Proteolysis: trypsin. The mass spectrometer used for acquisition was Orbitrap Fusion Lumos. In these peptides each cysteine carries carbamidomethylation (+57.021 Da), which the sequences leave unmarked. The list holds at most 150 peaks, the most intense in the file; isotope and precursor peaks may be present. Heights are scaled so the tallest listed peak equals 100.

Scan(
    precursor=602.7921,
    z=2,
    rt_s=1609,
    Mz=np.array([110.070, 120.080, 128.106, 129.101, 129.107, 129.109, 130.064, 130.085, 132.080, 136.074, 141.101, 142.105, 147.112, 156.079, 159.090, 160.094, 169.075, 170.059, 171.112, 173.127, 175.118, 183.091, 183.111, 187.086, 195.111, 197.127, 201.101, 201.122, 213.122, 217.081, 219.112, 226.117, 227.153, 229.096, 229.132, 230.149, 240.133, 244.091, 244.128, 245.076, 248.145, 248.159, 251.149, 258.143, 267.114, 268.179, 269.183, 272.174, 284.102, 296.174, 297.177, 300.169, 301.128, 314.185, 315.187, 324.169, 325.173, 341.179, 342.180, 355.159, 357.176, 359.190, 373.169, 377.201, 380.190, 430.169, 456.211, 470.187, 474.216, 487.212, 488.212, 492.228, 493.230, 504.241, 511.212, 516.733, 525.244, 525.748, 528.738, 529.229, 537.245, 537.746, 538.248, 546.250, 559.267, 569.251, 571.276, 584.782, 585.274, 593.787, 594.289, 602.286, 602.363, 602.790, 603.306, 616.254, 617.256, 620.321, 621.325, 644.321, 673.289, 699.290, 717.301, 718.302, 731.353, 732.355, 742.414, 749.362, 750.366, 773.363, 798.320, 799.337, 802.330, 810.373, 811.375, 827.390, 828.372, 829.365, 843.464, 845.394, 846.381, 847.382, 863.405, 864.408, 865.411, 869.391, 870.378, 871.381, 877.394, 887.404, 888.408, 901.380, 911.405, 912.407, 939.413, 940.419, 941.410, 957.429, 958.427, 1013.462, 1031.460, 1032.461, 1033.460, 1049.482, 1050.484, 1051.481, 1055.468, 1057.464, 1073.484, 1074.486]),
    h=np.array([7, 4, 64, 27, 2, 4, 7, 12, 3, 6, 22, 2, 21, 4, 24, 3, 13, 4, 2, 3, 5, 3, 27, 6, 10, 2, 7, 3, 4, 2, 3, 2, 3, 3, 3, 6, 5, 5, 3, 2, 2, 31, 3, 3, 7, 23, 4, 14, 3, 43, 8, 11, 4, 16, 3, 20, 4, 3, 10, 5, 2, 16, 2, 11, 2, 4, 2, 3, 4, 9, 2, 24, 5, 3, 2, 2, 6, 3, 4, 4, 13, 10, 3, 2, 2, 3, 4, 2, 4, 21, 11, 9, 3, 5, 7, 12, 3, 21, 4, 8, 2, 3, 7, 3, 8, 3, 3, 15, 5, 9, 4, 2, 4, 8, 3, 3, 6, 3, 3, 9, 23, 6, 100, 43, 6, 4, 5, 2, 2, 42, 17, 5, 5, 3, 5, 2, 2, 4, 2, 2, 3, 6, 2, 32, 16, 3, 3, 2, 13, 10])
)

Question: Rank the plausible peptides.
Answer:
  (+42.01)-IWNEKDETK | fairly high

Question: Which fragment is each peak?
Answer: a1 128.106, y1-H2O 129.101, a1 isotope 129.109, y1-NH3 130.085, y1 147.112, W immonium 159.090, W immonium isotope 160.094, internal-DE-CO 217.081, y2-H2O 230.149, internal-EK-H2O 240.133, internal-NE 244.091, internal-KD 244.128, internal-DE 245.076, y2 248.159, internal-EK 258.143, internal-WN 301.128, a2 314.185, a2 isotope 315.187, b2-H2O 324.169, b2-H2O isotope 325.173, b2 342.180, internal-EKD-H2O 355.159, y3-H2O 359.190, internal-EKD 373.169, y3 377.201, internal-WNE 430.169, y4-H2O 474.216, internal-NEKD 487.212, internal-NEKD isotope 488.212, y4 492.228, y4 isotope 493.230, y8-NH3++ 516.733, y8++ 525.244, y8++ isotope 525.748, p-H2O++ 593.787, p-H2O++ isotope 594.289, p++ 602.790, y5 620.321, y5 isotope 621.325, y6-H2O 731.353, y6-H2O isotope 732.355, y6 749.362, y6 isotope 750.366, b6-H2O 810.373, b6-H2O isotope 811.375, y7-H2O 845.394, y7-NH3 846.381, y7-NH3 isotope 847.382, y7 863.405, y7 isotope 864.408, y7 2nd isotope 865.411, b7-H2O 939.413, b7-H2O isotope 940.419, b7 957.429, b7 isotope 958.427, y8-NH3 1032.461, y8-NH3 isotope 1033.460, y8 1049.482, y8 isotope 1050.484, y8 2nd isotope 1051.481